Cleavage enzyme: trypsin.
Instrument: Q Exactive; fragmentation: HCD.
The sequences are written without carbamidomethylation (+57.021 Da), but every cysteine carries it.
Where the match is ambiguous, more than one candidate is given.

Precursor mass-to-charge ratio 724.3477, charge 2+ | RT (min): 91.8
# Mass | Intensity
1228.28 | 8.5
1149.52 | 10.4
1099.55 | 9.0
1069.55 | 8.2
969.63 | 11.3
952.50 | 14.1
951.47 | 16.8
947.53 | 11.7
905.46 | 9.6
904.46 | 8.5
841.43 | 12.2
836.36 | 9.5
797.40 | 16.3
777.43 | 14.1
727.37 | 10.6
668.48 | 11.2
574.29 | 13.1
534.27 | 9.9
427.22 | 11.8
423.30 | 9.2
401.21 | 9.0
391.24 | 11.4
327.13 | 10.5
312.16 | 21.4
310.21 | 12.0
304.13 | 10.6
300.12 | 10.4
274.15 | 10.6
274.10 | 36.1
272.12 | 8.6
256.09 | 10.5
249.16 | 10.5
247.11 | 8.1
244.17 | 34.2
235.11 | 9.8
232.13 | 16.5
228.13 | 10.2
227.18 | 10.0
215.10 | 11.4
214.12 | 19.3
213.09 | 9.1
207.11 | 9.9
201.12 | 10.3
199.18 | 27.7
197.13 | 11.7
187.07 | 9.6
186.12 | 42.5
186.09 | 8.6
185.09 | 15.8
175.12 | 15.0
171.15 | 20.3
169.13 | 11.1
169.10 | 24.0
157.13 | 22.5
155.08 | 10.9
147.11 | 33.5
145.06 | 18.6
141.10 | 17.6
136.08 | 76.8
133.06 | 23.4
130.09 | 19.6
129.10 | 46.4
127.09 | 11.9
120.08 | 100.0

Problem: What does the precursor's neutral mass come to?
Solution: Subtract 1.00728 from the m/z and multiply the result by 2: 1446.681 Da.

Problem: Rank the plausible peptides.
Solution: SGEYAVGM(+15.99)VFFPK
Assignment confidence: very high, 98%

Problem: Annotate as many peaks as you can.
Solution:
F immonium 120.08
y1-18 129.10
y1-17 130.09
Y immonium 136.08
b2 145.06
y1 147.11
int(AVG) 228.13
y2 244.17
b3-18 256.09
b3 274.10
int(VGM(+15.99)) 304.13
y3 391.24
y7-64 777.43
y7 841.43

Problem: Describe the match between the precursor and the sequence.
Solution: Theoretical m/z 724.3499; mass error -3.1 ppm.

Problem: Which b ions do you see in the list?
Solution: b2 and b3.

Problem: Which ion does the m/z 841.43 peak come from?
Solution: At m/z 841.43 the ion is y7, which denotes the last 7 residues (GMVFFPK), charge 1+.